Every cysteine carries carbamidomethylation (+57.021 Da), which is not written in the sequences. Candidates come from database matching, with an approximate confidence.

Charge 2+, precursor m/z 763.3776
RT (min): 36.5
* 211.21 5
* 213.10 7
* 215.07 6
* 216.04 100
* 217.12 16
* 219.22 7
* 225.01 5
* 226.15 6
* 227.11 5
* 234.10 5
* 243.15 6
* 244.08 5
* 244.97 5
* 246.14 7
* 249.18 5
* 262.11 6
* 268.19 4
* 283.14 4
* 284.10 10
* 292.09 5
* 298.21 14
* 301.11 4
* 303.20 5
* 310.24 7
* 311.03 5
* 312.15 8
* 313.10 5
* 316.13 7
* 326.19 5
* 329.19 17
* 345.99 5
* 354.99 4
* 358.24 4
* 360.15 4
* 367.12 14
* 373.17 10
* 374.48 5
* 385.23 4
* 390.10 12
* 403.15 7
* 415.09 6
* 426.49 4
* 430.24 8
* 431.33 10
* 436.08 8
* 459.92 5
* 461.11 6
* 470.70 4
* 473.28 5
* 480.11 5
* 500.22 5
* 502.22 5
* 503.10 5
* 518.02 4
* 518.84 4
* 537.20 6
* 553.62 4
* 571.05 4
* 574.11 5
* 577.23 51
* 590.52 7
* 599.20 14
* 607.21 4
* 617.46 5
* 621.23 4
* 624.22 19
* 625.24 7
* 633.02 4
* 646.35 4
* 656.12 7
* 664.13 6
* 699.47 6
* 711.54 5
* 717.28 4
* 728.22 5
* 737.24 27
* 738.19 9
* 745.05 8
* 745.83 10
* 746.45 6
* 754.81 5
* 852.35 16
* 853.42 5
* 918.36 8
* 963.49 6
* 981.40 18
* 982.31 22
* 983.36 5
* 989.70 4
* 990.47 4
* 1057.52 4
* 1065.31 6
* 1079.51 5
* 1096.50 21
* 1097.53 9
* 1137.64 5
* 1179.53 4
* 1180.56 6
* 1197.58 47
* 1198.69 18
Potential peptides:
1) SQITDEDISFSKR (0.99)
Modifications: none
Elemental formula: C64H104N18O25
Theoretical neutral mass: 1524.7420 Da
Error: -0.9 ppm
Backbone bonds with an ion: 10 of 12
Source protein: Homoserine dehydrogenase (hom, P19582)
Protein positions: 229-241
Organism: Bacillus subtilis
Observed mass: 1524.741 Da
Termini: one end was not made by the enzyme
Stretches of unproven order: S1-Q2, K12-R13
Fragment assignments: b2 (216.04) | a3 (301.11) | y2 (303.20) | b3-NH3 (312.15) | b3 (329.19) | y3-NH3 (373.17) | y3 (390.10) | b4 (430.24) | y4 (537.20) | y10^2 (599.20) | y5-NH3 (607.21) | y5 (624.22) | y5 13C (625.24) | y6 (737.24) | y6 13C (738.19) | y7 (852.35) | y7 13C (853.42) | y8-H2O (963.49) | y8 (981.40) | y9 (1096.50) | y9 13C (1097.53) | y10-H2O (1179.53) | y10 (1197.58) | y10 13C (1198.69)

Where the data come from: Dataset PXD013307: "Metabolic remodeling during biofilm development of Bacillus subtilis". Taxon: Bacillus subtilis subsp. subtilis NCIB 3610 = ATCC 6051 = DSM 10. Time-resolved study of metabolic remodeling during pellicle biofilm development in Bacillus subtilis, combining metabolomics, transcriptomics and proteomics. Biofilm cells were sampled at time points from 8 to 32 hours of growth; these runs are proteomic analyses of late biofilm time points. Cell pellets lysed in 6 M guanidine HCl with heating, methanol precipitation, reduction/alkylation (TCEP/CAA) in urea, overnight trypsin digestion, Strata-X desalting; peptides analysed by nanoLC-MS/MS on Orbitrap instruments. Conditions of this sample: strain: NCIB 3610; material: pellicle biofilm cells; time: 32 h. Protease used: trypsin. These are HCD spectra. Fragment tolerance: 0.5 m/z.